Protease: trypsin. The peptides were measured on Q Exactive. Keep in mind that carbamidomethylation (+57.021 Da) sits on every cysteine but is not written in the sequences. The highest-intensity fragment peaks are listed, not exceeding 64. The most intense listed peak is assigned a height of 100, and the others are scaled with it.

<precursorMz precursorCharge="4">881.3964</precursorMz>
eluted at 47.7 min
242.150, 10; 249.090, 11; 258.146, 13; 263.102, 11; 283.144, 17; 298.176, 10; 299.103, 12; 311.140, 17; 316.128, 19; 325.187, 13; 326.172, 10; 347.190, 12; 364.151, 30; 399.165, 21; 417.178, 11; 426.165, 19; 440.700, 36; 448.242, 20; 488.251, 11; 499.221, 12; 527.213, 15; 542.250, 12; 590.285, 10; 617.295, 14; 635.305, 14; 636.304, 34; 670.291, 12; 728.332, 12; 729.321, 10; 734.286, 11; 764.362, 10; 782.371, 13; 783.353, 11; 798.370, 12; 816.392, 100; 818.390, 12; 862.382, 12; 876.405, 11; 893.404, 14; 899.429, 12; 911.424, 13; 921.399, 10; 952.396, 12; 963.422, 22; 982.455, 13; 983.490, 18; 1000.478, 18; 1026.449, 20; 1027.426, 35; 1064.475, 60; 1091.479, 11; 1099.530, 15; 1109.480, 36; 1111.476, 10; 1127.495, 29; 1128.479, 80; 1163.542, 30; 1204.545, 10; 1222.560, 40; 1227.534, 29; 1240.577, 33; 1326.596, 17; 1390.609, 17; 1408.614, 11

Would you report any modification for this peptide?
Yes, the peptide carries oxidation on M22 and oxidation on M24.

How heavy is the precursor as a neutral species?
Computed: 3521.556 Da. Method: (m/z − 1.00728) × 4.

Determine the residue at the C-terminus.
K, that is, lysine.

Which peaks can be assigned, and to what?
y3 +AEK at 347.190 | y4 +T at 448.242 | y6 +GM at 636.304 | y8(2+) +PM(+15.99) at 440.700 | y9 +M(+15.99) at 1027.426 | y10 +T at 1128.479 | y11 +V at 1227.534 | y12 +Y at 1390.609 | b3 +LGA at 242.150 | b6 +TYE at 635.305 | b7 +F at 782.371 | b8 +E at 911.424 | b9 +D at 1026.449 | b10 +T at 1127.495 | b11 +L at 1240.577 | y2-18 at 258.146 | y8-64 at 816.392 | y8-18 at 862.382 | y10-64 at 1064.475 | y11-64 at 1163.542 | b4-18 at 325.187 | b5-18 at 488.251 | b6-18 at 617.295 | b7-18 at 764.362 | b8-18 at 893.404 | b10-18 at 1109.480 | b11-18 at 1222.560 | TM(+15.99) internal at 249.090 | DF internal at 263.102 | FY-28 internal at 283.144 | FY internal at 311.140 | WE internal at 316.128 | TDF internal at 364.151 | WET-18 internal at 399.165 | WET internal at 417.178 | DFY internal at 426.165 | TDFY internal at 527.213

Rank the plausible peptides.
LGATYEFEDTLWETLTDFYVTM(+15.99)PM(+15.99)GMTAEK, probability 95%

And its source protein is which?
Acetyl-CoA C-acetyltransferase (M513_10372, A0A085NEL3), residues 138 to 167.